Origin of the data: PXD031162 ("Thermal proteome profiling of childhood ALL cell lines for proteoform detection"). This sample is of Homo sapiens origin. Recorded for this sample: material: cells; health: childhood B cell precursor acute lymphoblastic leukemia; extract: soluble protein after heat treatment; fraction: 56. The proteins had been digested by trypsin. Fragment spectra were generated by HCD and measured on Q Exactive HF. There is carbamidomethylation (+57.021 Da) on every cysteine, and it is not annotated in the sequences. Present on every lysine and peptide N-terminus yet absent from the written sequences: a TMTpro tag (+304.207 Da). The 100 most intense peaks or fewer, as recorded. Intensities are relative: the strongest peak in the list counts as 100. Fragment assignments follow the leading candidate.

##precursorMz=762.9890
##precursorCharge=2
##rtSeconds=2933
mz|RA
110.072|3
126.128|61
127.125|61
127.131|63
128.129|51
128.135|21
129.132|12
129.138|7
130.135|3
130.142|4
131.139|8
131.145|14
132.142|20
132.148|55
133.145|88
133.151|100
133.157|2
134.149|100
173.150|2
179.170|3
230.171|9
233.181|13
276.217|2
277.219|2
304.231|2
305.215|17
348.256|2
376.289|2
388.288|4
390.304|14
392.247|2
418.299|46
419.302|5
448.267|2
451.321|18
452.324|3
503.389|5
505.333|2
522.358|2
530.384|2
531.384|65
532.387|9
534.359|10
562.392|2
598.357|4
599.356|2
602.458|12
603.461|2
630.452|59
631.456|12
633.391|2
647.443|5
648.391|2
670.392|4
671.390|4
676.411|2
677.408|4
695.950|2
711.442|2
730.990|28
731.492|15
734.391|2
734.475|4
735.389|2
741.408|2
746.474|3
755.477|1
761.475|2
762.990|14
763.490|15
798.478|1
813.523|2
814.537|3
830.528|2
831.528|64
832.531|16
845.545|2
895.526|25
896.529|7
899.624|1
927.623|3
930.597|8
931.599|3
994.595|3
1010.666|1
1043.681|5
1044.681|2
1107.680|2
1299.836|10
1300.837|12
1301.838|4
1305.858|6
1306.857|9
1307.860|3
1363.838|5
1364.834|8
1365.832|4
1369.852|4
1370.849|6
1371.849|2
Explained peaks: y1 451.321; y2 598.357; y3 711.442; y4 798.478; y5 895.526; y5++ 448.267; y6 994.595; y7 1107.680; b1 418.299; b2 531.384; b3 630.452; b5 814.537; b6 927.623; y2-CH4SO 534.359; y3-CH4SO 647.443; y4-CH4SO 734.475; y5-CH4SO 831.528; y6-CH4SO 930.597; y7-CH4SO 1043.681; b7-CH4SO 1010.666; a1 390.304; a2 503.389; a3 602.458; a6 899.624; precursor-CH4SO++ 730.990; precursor++ 762.990; intact tag 305.215; reporter 126.128; reporter 127.125; reporter 127.131; reporter 128.129; reporter 128.135; reporter 129.132; reporter 129.138; reporter 130.135; reporter 130.142; reporter 131.139; reporter 131.145; reporter 132.142; reporter 132.148; reporter 133.145; reporter 133.151; reporter 133.157; reporter 134.149; b1 M+1 419.302; y1 M+1 452.324; b2 M+1 532.387; y2 M+1 599.356; a3 M+1 603.461; b3 M+1 631.456; precursor-CH4SO++ M+1 731.492; precursor++ M+1 763.490; y5-CH4SO M+1 832.531; y5 M+1 896.529; y6-CH4SO M+1 931.599; y7-CH4SO M+1 1044.681
Putative IDs:
1. LLVPSLM(+15.99)K (99%)
PTMs: oxidation on M7; Precursor mass error: +1.9 ppm; Explained intensity: 87%; Bonds covered: 7 of 7; Taxon: Homo sapiens; Order not fixed by the main ion series: none